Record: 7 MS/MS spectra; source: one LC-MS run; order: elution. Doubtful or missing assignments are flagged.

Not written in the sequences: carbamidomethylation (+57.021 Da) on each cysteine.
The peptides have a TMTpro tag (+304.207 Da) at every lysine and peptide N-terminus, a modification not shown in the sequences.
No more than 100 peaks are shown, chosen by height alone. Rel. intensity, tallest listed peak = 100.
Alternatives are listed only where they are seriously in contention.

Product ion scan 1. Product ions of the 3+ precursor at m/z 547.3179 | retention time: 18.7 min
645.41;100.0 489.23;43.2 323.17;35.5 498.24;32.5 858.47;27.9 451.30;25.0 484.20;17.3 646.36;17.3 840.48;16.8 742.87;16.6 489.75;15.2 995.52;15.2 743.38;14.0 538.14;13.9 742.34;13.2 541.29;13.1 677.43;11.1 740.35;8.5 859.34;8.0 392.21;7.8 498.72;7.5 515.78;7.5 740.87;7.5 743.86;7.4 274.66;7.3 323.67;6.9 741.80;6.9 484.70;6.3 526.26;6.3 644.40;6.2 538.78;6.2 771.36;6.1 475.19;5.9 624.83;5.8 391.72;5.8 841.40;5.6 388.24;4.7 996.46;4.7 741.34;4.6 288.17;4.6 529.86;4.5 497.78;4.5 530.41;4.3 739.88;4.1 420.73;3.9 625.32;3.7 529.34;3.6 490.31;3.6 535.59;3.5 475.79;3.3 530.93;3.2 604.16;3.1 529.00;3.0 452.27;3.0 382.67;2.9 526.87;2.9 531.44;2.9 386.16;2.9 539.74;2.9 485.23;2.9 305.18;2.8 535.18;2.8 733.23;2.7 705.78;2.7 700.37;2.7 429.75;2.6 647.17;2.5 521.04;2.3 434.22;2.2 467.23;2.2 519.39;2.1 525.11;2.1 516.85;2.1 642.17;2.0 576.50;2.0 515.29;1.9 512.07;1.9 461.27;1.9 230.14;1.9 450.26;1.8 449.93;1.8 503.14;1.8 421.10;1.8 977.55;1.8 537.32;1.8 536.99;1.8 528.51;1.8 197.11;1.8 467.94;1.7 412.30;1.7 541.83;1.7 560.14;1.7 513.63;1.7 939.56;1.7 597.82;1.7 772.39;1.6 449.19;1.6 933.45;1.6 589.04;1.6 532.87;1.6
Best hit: SPPNASHPPK (almost certain)
Calculated mass: 1638.9339 Da; Taxon: Homo sapiens; Residues whose order the peaks leave open: P3-N4
Labelled peaks:
* 451.30 = y1
* 645.41 = y3
* 323.17 = y3^2
* 624.83 = y9^2
* 392.21 = b1
* 489.23 = b2
* 700.37 = b4
* 771.36 = b5
* 386.16 = b5^2
* 858.47 = b6
* 429.75 = b6^2
* 995.52 = b7
* 498.24 = b7^2
* 840.48 = b6-H2O
* 743.38 = a5
* 489.75 = b7-NH3^2 or b7-H2O^2
* 541.29 = p-H2O^3
* 452.27 = y1 M+1
* 646.36 = y3 M+1
* 772.39 = b5 M+1
* 859.34 = b6 M+1
* 996.46 = b7 M+1

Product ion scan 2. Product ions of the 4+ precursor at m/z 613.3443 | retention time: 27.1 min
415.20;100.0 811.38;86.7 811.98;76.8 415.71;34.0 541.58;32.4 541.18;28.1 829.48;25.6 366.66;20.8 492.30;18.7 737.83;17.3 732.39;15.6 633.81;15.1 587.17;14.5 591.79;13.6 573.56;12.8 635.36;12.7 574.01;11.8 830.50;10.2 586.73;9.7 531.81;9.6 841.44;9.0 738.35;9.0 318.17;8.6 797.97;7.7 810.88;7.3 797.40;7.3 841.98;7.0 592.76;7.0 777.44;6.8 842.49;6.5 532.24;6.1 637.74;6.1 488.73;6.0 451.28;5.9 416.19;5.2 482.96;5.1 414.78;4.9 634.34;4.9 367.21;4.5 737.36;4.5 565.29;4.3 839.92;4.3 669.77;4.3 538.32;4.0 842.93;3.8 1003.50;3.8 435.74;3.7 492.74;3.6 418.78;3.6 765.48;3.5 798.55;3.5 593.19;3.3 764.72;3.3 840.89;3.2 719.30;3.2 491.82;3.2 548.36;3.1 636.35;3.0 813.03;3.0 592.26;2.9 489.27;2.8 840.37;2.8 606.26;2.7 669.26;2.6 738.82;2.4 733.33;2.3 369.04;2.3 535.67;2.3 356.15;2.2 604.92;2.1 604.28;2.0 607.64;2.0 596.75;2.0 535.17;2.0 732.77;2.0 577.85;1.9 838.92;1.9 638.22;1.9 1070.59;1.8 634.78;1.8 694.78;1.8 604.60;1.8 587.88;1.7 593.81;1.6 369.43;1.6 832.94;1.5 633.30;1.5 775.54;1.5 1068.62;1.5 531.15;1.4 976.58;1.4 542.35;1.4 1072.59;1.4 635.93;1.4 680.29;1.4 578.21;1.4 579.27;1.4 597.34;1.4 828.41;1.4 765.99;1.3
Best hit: GNQDKDAHFPPPSK (almost certain)
Calculated mass: 2449.3535 Da; Taxon: Homo sapiens; Residues whose order the peaks leave open: G1-Q3, K5-D6, A7-H8
Labelled peaks:
* 451.28 = y1
* 538.32 = y2
* 635.36 = y3
* 318.17 = y3^2
* 732.39 = y4
* 366.66 = y4^2
* 829.48 = y5
* 415.20 = y5^2
* 604.28 = b3
* 719.30 = b4
* 633.81 = b6^2
* 737.83 = b8^2
* 492.30 = b8^3
* 811.38 = b9^2
* 541.58 = b9^3
* 574.01 = b10^3
* 587.17 = b3-NH3
* 830.50 = y5 M+1

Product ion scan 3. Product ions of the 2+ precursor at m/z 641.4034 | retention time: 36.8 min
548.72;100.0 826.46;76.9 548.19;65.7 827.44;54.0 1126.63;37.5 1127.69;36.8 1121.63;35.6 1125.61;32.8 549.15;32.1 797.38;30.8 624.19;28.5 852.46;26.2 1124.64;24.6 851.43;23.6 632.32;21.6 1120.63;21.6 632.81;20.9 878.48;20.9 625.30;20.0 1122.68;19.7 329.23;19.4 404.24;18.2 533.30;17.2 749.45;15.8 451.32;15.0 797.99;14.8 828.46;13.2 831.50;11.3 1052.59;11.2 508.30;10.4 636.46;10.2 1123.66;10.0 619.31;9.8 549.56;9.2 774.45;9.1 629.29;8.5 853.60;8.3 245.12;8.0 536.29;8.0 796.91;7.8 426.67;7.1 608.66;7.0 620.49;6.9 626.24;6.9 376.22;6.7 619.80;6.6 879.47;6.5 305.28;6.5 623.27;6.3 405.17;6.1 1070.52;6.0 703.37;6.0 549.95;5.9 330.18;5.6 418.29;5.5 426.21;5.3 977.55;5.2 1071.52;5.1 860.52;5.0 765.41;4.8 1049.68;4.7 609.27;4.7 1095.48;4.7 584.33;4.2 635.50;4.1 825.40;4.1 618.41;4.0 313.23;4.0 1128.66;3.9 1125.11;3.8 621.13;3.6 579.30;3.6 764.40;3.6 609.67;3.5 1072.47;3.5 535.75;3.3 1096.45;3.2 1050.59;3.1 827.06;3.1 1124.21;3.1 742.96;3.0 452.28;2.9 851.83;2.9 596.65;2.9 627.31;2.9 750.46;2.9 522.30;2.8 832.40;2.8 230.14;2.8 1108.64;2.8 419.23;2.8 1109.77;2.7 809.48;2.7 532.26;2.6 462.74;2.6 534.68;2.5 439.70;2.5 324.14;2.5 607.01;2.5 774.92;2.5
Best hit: VLDAAGK (more likely than not); or VLEAGGK (less likely)
Labelled peaks (first sequence):
* 451.32 = y1
* 508.30 = y2
* 579.30 = y3
* 765.41 = y5
* 878.48 = y6
* 404.24 = b1
* 703.37 = b4
* 774.45 = b5
* 831.50 = b6
* 860.52 = y6-H2O
* 376.22 = a1
* 405.17 = b1 M+1
* 452.28 = y1 M+1
* 832.40 = b6 M+1
* 879.47 = y6 M+1

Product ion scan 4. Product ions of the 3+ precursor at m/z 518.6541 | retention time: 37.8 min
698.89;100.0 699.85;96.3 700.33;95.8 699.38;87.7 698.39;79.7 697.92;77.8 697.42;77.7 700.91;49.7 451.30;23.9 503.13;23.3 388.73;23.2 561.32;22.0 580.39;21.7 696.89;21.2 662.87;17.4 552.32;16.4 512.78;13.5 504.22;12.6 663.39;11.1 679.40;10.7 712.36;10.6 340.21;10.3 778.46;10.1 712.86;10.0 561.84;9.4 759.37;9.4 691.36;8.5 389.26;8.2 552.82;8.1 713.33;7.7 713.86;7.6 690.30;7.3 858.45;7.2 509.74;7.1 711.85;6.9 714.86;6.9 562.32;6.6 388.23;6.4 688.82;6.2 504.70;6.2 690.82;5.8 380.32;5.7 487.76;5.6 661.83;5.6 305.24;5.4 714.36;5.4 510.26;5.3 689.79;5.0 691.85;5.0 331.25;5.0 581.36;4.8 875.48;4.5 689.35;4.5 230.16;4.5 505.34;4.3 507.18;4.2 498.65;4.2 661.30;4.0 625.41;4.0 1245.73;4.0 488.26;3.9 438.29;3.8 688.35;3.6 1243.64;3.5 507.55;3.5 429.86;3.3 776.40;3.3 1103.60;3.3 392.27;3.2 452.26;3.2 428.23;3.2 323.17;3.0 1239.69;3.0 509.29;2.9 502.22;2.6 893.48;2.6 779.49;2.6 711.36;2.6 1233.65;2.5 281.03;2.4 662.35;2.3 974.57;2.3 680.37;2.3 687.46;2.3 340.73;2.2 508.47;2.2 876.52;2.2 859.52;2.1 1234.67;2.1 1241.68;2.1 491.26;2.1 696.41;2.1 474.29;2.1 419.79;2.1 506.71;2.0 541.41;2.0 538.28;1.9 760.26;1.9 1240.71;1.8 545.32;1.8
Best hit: SLRDVVEK (highly likely)
Calculated mass: 1552.9434 Da; Taxon: Homo sapiens; Residues whose order the peaks leave open: L2-R3
Labelled peaks:
* 451.30 = y1
* 580.39 = y2
* 679.40 = y3
* 340.21 = y3^2
* 778.46 = y4
* 893.48 = y5
* 392.27 = b1
* 776.40 = b4
* 388.73 = b4^2
* 974.57 = b6
* 1103.60 = b7
* 552.32 = b7^2
* 759.37 = b4-NH3
* 512.78 = p-H2O^3
* 452.26 = y1 M+1
* 581.36 = y2 M+1
* 680.37 = y3 M+1
* 760.26 = b4-NH3 M+1
* 779.49 = y4 M+1

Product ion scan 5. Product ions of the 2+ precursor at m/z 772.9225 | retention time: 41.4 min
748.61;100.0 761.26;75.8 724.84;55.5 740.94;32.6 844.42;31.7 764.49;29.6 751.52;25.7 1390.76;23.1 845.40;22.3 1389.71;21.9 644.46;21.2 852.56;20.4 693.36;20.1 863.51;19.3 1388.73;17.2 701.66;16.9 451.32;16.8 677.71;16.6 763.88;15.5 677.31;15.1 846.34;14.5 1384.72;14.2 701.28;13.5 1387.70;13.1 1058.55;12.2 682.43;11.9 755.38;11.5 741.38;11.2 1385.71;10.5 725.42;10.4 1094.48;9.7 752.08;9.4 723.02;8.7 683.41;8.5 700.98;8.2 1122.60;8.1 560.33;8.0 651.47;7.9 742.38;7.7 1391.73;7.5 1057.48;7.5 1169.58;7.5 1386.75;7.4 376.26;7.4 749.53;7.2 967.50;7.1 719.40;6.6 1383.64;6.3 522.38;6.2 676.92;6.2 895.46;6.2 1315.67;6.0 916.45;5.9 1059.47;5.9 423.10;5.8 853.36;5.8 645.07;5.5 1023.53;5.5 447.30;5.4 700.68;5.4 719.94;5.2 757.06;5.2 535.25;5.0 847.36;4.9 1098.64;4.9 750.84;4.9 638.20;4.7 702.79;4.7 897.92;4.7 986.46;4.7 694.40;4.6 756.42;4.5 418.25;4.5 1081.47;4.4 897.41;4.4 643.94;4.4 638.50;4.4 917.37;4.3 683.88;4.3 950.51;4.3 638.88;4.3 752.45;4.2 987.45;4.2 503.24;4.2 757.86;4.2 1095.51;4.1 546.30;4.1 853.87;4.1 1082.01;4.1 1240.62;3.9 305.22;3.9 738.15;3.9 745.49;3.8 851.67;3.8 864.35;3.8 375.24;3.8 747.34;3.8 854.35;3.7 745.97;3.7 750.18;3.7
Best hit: AAMDAVCAK (almost certain)
Calculated mass: 1543.8348 Da; Taxon: Homo sapiens; Residues whose order the peaks leave open: A5-V6
Labelled peaks:
* 451.32 = y1
* 522.38 = y2
* 682.43 = y3
* 852.56 = y5
* 967.50 = y6
* 1098.64 = y7
* 1169.58 = y8
* 376.26 = b1
* 447.30 = b2
* 693.36 = b4
* 863.51 = b6
* 1023.53 = b7
* 1094.48 = b8
* 950.51 = y6-NH3
* 560.33 = b3-H2O
* 763.88 = p-H2O^2
* 694.40 = b4 M+1
* 853.36 = y5 M+1
* 864.35 = b6 M+1
* 1095.51 = b8 M+1

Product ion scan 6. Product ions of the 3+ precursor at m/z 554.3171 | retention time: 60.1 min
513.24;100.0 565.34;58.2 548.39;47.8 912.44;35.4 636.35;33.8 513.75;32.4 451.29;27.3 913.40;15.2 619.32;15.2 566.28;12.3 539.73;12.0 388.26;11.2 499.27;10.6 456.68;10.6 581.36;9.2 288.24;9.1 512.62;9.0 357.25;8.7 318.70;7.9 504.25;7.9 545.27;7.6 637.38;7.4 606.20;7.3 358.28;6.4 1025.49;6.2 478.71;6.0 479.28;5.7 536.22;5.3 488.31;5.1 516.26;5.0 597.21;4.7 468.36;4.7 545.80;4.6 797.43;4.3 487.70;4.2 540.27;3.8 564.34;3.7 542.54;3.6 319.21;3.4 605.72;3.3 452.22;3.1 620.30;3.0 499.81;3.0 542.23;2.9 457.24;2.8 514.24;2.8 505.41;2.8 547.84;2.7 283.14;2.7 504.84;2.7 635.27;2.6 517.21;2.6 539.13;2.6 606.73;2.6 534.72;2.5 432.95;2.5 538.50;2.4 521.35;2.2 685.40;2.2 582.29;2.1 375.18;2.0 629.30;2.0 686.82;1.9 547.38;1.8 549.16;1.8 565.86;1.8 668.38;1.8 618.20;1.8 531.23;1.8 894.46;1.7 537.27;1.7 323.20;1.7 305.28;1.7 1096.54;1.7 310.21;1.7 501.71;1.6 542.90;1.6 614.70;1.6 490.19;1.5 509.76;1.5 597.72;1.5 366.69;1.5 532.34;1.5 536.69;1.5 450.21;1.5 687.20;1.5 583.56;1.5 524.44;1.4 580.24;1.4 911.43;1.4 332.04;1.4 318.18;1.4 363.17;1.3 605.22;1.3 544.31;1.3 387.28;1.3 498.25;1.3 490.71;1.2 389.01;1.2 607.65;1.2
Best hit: YLSEDIANK (almost certain)
Calculated mass: 1659.9329 Da; Taxon: Homo sapiens; Residues whose order the peaks leave open: S3-E4
Labelled peaks:
* 451.29 = y1
* 565.34 = y2
* 283.14 = y2^2
* 636.35 = y3
* 318.70 = y3^2
* 432.95 = y5^2
* 468.36 = b1
* 581.36 = b2
* 797.43 = b4
* 912.44 = b5
* 456.68 = b5^2
* 1025.49 = b6
* 513.24 = b6^2
* 619.32 = y3-NH3
* 539.73 = b7-H2O^2
* 548.39 = p-H2O^3
* 452.22 = y1 M+1
* 582.29 = b2 M+1
* 620.30 = y3-NH3 M+1
* 637.38 = y3 M+1
* 913.40 = b5 M+1

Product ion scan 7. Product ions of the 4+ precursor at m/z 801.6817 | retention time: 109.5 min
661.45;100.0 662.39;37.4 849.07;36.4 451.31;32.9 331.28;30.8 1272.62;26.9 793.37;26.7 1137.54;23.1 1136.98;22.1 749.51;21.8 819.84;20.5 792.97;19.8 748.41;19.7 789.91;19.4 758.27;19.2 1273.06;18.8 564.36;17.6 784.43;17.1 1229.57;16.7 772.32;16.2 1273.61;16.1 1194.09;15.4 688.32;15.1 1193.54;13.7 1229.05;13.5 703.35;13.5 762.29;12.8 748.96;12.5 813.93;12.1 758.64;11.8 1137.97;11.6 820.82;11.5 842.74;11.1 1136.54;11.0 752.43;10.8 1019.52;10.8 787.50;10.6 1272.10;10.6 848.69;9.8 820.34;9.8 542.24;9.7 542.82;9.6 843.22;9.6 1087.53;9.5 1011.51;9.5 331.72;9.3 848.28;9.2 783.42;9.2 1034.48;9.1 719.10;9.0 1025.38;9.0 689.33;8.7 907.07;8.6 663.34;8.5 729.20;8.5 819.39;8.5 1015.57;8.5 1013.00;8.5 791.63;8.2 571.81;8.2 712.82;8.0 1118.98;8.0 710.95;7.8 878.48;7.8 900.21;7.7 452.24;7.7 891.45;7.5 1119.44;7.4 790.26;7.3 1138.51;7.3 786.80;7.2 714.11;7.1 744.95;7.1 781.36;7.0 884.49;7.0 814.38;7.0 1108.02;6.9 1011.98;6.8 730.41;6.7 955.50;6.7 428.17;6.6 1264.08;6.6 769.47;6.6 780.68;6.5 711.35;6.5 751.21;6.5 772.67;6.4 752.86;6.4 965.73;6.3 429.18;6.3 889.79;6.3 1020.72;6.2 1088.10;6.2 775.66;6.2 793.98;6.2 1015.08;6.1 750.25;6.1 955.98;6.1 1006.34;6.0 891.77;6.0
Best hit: DITDPLSLNTCTDEGHVVLASPLK (almost certain)
Calculated mass: 3202.7041 Da; Taxon: Homo sapiens; Residues whose order the peaks leave open: D1-D4, P5-V18
Labelled peaks:
* 451.31 = y1
* 564.36 = y2
* 661.45 = y3
* 331.28 = y3^2
* 748.41 = y4
* 749.51 = b4
* 1136.54 = b18^2
* 1193.54 = b19^2
* 1272.62 = b21^2
* 819.39 = y5 or y20^3
* 452.24 = y1 M+1
* 662.39 = y3 M+1

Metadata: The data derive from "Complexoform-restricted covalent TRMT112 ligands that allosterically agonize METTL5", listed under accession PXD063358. The sample was sourced from Homo sapiens. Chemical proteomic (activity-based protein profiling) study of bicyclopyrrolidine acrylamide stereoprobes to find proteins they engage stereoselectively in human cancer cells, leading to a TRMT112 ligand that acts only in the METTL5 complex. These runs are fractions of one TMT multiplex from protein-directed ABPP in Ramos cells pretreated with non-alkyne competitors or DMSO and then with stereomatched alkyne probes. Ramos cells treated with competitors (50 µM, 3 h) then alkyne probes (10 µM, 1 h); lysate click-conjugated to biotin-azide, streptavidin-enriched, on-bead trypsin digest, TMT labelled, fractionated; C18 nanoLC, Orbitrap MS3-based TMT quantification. Sample details: strain: Ramos; material: cells; extract: streptavidin enrichment of probe-labelled proteins (protein-directed ABPP); method: TMT multiplex, MS3, Orbitrap; multiplexed conditions: DMSO or competitors FWG-1A, FWG-1B, FWG-2A, FWG-2B (50 µM, 3 h) followed by alkyne probes FWG-3A, FWG-3B, FWG-4A, FWG-4B (10 µM, 1 h); fraction: 07. Cleavage enzyme: trypsin. Frag. method: CID. Fragments were measured at unit resolution, so match them within 0.5 m/z.